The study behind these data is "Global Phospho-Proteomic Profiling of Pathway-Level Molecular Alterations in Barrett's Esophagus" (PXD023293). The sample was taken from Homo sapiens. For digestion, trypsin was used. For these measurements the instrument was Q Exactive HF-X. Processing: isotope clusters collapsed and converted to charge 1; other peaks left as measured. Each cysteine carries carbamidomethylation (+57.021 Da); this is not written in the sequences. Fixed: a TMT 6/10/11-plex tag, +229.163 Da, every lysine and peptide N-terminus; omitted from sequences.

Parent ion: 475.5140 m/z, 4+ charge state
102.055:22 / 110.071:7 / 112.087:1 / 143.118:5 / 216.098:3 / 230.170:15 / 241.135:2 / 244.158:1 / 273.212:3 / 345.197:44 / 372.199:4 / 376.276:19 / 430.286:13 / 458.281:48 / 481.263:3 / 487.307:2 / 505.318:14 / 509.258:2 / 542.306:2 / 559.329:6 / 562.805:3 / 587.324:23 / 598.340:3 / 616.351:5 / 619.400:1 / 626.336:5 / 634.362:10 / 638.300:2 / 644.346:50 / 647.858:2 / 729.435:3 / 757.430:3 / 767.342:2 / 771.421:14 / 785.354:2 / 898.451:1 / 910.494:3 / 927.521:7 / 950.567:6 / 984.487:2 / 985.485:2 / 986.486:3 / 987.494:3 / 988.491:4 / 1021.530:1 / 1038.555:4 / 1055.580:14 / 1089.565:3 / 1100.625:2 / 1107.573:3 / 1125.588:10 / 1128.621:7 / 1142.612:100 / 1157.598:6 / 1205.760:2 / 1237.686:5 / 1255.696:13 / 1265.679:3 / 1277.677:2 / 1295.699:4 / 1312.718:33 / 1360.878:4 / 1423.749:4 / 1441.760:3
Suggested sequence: DLEGLSQRHEEK
Match confidence: 0.99
Molecular formula: C75[13C]8H137N21[15N]2O27; Calculated mass: 1898.0263 Da; Precursor mass error: +0.3 ppm; Backbone bonds with an ion: 11 of 11; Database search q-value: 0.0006; Order not shown by the fragments: none
Fragment matches: 1142.612 = y7; 644.346 = b4; 458.281 = b2; 345.197 = b1; 1312.718 = y9; 587.324 = b3; 102.055 = imm E; 376.276 = y1; 230.170 = intact tag; 1055.580 = y6; 505.318 = y2; 771.421 = y4; 430.286 = a2; 1255.696 = y8; 1125.588 = y7-NH3; 634.362 = y3; 1128.621 = b8; 927.521 = y5; 110.071 = imm H; 559.329 = a3; 1237.686 = y8-H2O; 626.336 = b4-H2O; 616.351 = y3-H2O; 1038.555 = y6-NH3; 372.199 = int SQR; 1295.699 = y9-NH3; 1423.749 = y10-H2O; 1441.760 = y10; 910.494 = y5-NH3; 757.430 = b5; 562.805 = y7-H2O++; 1265.679 = b9; 729.435 = a5; 216.098 = int SQ; 481.263 = y10+++; 487.307 = y2-H2O; 647.858 = y9-H2O++; 1100.625 = a8; 509.258 = int SQRH; 244.158 = y2-H2O++; 112.087 = imm R-NH3